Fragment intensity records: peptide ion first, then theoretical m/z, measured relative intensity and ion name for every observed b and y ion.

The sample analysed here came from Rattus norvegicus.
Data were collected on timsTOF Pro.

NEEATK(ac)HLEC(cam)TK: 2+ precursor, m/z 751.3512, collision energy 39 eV
244.093	52	b2
373.135	42	b3
408.191	60	y3
444.173	40	b4
537.234	100	y4
650.318	33	y5
715.326	48	b6
787.377	48	y6
852.385	36	b7
957.482	32	y7
965.469	17	b8
1058.530	31	y8
1094.511	32	b9
1129.567	39	y9
1254.542	33	b10
1258.610	12	y10
1355.590	15	b11

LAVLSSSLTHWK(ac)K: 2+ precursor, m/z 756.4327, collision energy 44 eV
284.197	100	b3
317.218	75	y2
397.281	45	b4
484.313	29	b5
503.298	53	y3
640.357	37	y4
658.377	67	b7
741.404	35	y5
854.488	29	y6
872.509	24	b9
941.520	28	y7
1009.568	25	b10
1028.552	65	y8
1115.584	76	y9
1195.647	55	b11
1228.668	70	y10
1327.737	44	y11
1398.774	43	y12

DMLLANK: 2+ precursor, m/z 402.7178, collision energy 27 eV
247.075	17	b2
261.156	35	y2
332.193	26	y3
360.159	23	b3
445.277	58	y4
473.243	11	b4
558.361	100	y5
689.401	5	y6

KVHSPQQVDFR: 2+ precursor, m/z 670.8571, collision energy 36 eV
322.187	94	y2
452.262	100	b4
792.400	9	y6
805.432	71	b7
889.453	91	y7
976.485	53	y8
1019.527	21	b9
1113.544	52	y9

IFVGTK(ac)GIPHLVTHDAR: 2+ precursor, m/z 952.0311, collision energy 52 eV
246.156	47	y2
261.160	38	b2
361.183	43	y3
417.250	65	b4
498.242	52	y4
518.297	33	b5
599.290	45	y5
688.403	46	b6
698.358	82	y6
745.424	40	b7
811.442	49	y7
858.508	52	b8
948.501	33	y8
1045.554	100	y9
1158.638	35	y10
1215.659	26	y11
1304.772	31	b12
1385.765	43	y12
1543.834	15	y14
1657.906	58	b15

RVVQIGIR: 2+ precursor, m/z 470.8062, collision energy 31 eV
345.224	53	y3
355.245	52	b3
458.309	27	y4
483.304	58	b4
586.367	52	y5
596.388	36	b5
653.409	29	b6
685.436	60	y6
766.493	100	b7
784.504	48	y7

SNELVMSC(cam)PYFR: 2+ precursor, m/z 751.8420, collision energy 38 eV
322.187	56	y2
331.125	100	b3
444.209	19	b4
543.277	46	b5
582.303	57	y4
742.334	50	y5
829.366	65	y6
960.407	34	y7

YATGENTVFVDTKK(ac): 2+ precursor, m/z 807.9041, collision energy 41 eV
317.218	59	y2
336.155	42	b3
393.177	31	b4
418.266	6	y3
522.219	39	b5
533.293	100	y4
632.361	50	y5
636.262	23	b6
737.310	24	b7
779.430	65	y6
836.378	33	b8
878.498	43	y7
979.546	56	y8
1082.515	46	b10
1093.589	24	y9
1222.631	13	y10
1279.653	13	y11
1380.701	26	y12
1451.738	38	y13